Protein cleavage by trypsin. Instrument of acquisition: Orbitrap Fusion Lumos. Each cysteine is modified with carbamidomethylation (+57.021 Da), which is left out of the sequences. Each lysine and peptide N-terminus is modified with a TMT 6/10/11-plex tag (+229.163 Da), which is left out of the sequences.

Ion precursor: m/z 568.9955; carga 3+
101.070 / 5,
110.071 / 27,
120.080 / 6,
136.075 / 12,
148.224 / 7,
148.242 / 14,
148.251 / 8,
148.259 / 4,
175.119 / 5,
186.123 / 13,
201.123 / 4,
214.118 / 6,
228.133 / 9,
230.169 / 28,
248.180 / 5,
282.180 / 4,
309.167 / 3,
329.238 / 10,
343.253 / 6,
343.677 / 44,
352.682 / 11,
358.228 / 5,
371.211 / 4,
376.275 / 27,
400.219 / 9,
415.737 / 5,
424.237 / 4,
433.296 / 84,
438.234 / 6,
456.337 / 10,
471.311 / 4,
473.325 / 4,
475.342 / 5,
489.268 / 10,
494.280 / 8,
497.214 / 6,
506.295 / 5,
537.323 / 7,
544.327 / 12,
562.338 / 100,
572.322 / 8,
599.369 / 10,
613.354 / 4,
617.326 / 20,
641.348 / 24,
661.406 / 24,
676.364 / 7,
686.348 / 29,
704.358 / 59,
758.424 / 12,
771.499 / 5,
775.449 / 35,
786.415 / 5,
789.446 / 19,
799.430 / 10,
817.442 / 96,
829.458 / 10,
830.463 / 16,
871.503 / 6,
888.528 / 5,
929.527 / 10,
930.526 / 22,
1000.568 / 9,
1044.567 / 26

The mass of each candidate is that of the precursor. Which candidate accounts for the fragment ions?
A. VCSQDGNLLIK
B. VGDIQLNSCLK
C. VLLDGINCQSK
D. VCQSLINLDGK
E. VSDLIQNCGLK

Final answer: D, VCQSLINLDGK.

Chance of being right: 99%
Annotated peaks: 376.275 -> y1 +K | 433.296 -> y2 +G | 661.406 -> y4 +LD | 775.449 -> y5 +N | 888.528 -> y6 +I | 329.238 -> b1 +V | 489.268 -> b2 +C | 617.326 -> b3 +Q | 704.358 -> b4 +S | 817.442 -> b5 +L | 930.526 -> b6 +I | 1044.567 -> b7 +N | 758.424 -> y5-NH3 | 871.503 -> y6-NH3 | 686.348 -> b4-H2O | 799.430 -> b5-H2O | 676.364 -> a4 | 789.446 -> a5 | 201.123 -> internal SL | 228.133 -> internal IN | 101.070 -> imm Q | 230.169 -> whole tag